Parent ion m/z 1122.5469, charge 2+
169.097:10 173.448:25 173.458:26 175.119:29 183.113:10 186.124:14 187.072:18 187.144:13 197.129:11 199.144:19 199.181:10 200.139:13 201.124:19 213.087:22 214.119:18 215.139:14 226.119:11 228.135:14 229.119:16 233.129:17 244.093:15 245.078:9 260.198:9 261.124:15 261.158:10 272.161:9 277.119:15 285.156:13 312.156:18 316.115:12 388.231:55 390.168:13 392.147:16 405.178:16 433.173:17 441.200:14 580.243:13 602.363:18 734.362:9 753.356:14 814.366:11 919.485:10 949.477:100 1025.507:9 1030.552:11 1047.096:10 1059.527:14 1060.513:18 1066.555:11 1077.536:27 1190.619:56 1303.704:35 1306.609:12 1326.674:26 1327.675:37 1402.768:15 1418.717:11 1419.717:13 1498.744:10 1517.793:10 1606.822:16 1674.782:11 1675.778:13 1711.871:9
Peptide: ETGYFEDVILQPVSYDGGVR
How sure: high
Molecular formula: C101H150N24O34 | Calculated mass: 2243.0746 Da | Mass error: +2.1 ppm | Share of listed intensity explained: 40% | Cleavages seen: 9 of 19 | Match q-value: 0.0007 | Organism: Fusobacterium nucleatum | Order not fixed by the main ion series: E1-E6, P12-V13, S14-D16, G17-V19
Peak labels:
169.097 10 ?
173.448 25 ?
173.458 26 ?
175.119 29 y1
183.113 10 ?
186.124 14 ?
187.072 18 ?
187.144 13 ?
197.129 11 ?
199.144 19 ?
199.181 10 ?
200.139 13 ?
201.124 19 ?
213.087 22 b2-18
214.119 18 GGV internal
215.139 14 ?
226.119 11 ?
228.135 14 ?
229.119 16 ?
233.129 17 ?
244.093 15 ?
245.078 9 ?
260.198 9 ?
261.124 15 ?
261.158 10 ?
272.161 9 ?
277.119 15 ?
285.156 13 ?
312.156 18 ?
316.115 12 ?
388.231 55 y4
390.168 13 ?
392.147 16 FED internal
405.178 16 ?
433.173 17 b4-18
441.200 14 ?
580.243 13 b5-18
602.363 18 ?
734.362 9 ?
753.356 14 y7
814.366 11 ?
919.485 10 ?
949.477 100 y9
1025.507 9 ?
1030.552 11 ?
1047.096 10 ?
1059.527 14 y10-18
1060.513 18 y10-17
1066.555 11 ?
1077.536 27 y10
1190.619 56 y11
1303.704 35 y12
1306.609 12 ?
1326.674 26 ?
1327.675 37 ?
1402.768 15 y13
1418.717 11 ?
1419.717 13 ?
1498.744 10 ?
1517.793 10 y14
1606.822 16 ?
1674.782 11 ?
1675.778 13 ?
1711.871 9 ?

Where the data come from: Origin (species): Fusobacterium nucleatum subsp. nucleatum ATCC 23726. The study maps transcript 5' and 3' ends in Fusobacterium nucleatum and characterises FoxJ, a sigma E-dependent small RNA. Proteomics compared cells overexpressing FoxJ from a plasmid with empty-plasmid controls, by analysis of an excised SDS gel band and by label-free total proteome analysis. The sample: strain: ATCC 23726; material: cells; genome: NZ_CP028109.1. Proteins were subjected to digestion with trypsin. MS/MS on Orbitrap Fusion, fragmentation by HCD.